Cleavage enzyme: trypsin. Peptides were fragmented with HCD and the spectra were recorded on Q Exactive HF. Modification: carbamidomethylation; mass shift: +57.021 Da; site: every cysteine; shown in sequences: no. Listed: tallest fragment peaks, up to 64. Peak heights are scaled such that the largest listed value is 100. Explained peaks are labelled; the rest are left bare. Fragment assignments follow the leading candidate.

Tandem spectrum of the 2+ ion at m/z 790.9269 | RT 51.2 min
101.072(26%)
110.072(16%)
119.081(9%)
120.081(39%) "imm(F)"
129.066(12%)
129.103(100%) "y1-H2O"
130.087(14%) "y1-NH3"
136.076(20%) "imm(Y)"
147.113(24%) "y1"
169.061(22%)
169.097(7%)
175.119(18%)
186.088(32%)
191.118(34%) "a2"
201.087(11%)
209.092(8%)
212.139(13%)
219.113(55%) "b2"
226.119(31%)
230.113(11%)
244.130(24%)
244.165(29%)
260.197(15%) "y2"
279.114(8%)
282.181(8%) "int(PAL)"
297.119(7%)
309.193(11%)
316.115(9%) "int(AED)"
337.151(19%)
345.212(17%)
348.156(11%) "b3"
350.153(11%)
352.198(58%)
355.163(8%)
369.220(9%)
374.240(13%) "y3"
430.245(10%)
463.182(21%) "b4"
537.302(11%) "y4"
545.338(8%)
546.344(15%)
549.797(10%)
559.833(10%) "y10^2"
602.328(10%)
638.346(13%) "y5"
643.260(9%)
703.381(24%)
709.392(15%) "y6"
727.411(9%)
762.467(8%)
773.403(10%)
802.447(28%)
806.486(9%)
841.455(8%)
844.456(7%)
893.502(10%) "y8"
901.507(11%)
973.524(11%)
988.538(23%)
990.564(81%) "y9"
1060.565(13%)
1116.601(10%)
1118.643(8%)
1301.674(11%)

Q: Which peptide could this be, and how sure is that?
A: FAEDKPALATYNLK (90%)